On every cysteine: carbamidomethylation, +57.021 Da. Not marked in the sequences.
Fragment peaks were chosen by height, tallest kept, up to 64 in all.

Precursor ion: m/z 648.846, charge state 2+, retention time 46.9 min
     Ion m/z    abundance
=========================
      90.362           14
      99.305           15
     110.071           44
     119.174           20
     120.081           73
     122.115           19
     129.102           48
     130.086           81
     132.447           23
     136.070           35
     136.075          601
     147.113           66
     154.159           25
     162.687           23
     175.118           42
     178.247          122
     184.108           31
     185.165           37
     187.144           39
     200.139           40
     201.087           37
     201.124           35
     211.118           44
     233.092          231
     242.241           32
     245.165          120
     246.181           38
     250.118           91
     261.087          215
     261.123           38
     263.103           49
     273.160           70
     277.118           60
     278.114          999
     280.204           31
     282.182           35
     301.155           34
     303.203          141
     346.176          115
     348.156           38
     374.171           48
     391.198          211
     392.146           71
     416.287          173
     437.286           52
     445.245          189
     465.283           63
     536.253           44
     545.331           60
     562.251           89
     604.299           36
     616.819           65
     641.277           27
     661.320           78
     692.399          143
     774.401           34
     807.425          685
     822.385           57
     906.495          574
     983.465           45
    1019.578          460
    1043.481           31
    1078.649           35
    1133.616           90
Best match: YNLVDFELGVK
Confidence: 99%
Competing matches: none in contention
Modified residues: none; Theoretical neutral mass: 1295.6762 Da; Explained intensity: 69%; Cleavages seen: 10 of 10; Order not shown by the fragments: none
Ions assigned: 278.114 -> b2, 807.425 -> y7, 136.075 -> Imm-Y, 906.495 -> y8, 1019.578 -> y9, 261.087 -> b2-17, 391.198 -> b3, 416.287 -> y4, 692.399 -> y6, 303.203 -> y3, 250.118 -> a2, 1133.616 -> y10, 130.086 -> y1-17, 120.081 -> Imm-F, 392.146 -> int DFE, 147.113 -> y1, 277.118 -> int FE, 545.331 -> y5, 263.103 -> int DF, 374.171 -> b3-17, 129.102 -> y1-18, 246.181 -> y2

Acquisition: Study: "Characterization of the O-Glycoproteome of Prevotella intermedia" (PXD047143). Source species: Prevotella intermedia ATCC 25611 = DSM 20706. Conditions of this sample: strain: ATCC 25611. Digestion enzyme: trypsin. Note that the instrument was Orbitrap Fusion Lumos.